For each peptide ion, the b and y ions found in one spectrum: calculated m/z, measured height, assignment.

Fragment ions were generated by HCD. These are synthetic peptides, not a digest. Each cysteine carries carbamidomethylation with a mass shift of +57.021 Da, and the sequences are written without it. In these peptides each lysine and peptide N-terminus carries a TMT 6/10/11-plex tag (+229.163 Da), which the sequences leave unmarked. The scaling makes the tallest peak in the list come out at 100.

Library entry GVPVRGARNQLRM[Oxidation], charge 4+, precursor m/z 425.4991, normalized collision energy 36
166.053 4 y1+
287.192 20 b1+
322.154 4 y2+
341.552 11 b8+++
369.745 7 b5++
379.567 6 b9+++
386.260 100 b2+
398.256 3 b6++
422.253 17 b10+++
433.774 8 b7++
435.238 3 y3+
459.947 11 b11+++
481.253 5 y8++
511.981 6 b12+++
559.304 1 y9++
563.297 3 y4+
568.846 12 b9++
582.381 4 b4+
608.838 2 y10++
689.417 1 b11++

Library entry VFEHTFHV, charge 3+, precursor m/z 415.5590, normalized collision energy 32
118.086 20 y1+
255.145 54 y2+
320.664 10 y5++
329.239 57 b1+
371.708 58 b4++
402.214 12 y3+
422.232 55 b5++
476.307 57 b2+
495.766 11 b6++
503.261 14 y4+
564.295 6 b7++
605.350 100 b3+
640.320 6 y5+
742.409 11 b4+
843.456 12 b5+
990.525 8 b6+

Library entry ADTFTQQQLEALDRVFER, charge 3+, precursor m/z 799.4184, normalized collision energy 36
175.119 88 y1+
226.119 2 y3++
301.207 15 b1+
304.162 6 y2+
353.703 100 y5++
411.217 4 y6++
416.234 46 b2+
451.230 9 y3+
467.759 2 y7++
503.277 37 y8++
517.282 31 b3+
550.298 20 y4+
567.799 3 y9++
624.341 4 y10++
664.350 58 b4+
688.370 4 y11++
706.399 16 y5+
752.399 5 y12++
765.398 46 b5+
816.429 4 y13++
821.426 3 y6+
866.952 5 y14++
893.457 38 b6+
923.978 8 b14++
940.487 7 y15++
973.513 5 b15++
991.010 40 y16++
1005.548 6 y8+
1021.515 24 b7+
1047.047 5 b16++
1048.524 13 y17++
1111.568 35 b17++
1134.590 5 y9+
1149.574 16 b8+
1247.674 3 y10+
1262.658 5 b9+
1375.733 3 y11+
1391.700 9 b10+
1462.738 3 b11+
1690.849 9 b13+